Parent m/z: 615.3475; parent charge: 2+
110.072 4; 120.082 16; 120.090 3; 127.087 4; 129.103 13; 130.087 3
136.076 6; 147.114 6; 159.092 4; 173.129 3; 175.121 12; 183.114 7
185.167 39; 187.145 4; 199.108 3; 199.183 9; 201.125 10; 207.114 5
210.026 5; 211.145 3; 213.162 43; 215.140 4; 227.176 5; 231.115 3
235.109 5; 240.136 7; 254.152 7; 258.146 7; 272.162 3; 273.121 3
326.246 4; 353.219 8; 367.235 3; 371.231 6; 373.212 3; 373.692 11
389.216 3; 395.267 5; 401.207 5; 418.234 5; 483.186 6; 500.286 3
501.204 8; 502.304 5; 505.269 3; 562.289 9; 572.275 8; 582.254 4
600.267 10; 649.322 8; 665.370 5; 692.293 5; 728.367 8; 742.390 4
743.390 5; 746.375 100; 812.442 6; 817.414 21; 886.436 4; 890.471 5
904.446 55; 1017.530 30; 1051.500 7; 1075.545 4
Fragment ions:
mz,ion
147.114,y1
418.234,y3
505.269,y4
562.289,y5
649.322,y6
746.375,y7
373.692,y7^2
817.414,y8
904.446,y9
1017.530,y10
213.162,b2
326.246,b3
129.103,y1-H2O
130.087,y1-NH3
401.207,y3-NH3
728.367,y7-H2O
886.436,y9-H2O
395.267,b4-H2O
185.167,a2
173.129,internal IS-CO
183.114,internal IS-H2O
199.183,internal LI-CO
201.125,internal IS
227.176,internal LI
254.152,internal ISA-H2O
272.162,internal ISA
600.267,internal PSGSD(+57.02)V
Match: VLISAPSGSD(+57.02)VK (fair)
Precursor neutral mass: 1228.680 Da

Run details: Digestion of the proteins employed trypsin. MS instrument: Orbitrap Fusion Lumos | fragmentation: HCD.